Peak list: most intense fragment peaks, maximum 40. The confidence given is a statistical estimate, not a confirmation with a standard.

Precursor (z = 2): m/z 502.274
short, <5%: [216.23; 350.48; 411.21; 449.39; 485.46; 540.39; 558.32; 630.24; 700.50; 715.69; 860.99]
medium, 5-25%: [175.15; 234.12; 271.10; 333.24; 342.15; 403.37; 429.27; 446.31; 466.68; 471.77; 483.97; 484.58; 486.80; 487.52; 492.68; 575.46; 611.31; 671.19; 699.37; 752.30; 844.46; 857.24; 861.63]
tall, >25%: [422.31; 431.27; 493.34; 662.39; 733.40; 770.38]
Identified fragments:
m/z 431.27: y8++
m/z 422.31: y8-H2O++
m/z 733.40: y7
m/z 662.39: y6
m/z 493.34: precursor-H2O++
m/z 770.38: b8
m/z 234.12: y2
m/z 342.15: b4
m/z 333.24: y3
m/z 861.63: y8
m/z 575.46: y5
m/z 271.10: b3
m/z 466.68: y9++
m/z 671.19: b7
m/z 446.31: y4
m/z 752.30: b8-H2O
m/z 844.46: y8-NH3
m/z 216.23: y2-H2O
m/z 411.21: b5-H2O
Putative IDs:
1. AAQASELVSK (0.99)
Modified residues: none; Explained intensity: 78%; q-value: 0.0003; Source protein: Os01g0600000 protein (Os01g0600000, A0A8J8YRC6); Residues: 12-21

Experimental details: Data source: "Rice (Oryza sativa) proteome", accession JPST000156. Sample source (organism): Oryza sativa. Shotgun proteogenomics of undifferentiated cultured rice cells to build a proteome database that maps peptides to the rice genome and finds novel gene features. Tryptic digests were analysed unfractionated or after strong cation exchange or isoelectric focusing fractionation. Sample details: material: undifferentiated cultured cells; extract: tryptic digest. Enzymatic digestion was performed using trypsin. Acquisition instrument: LTQ Orbitrap. Fragment masses are of low resolution, good to about 0.5 m/z.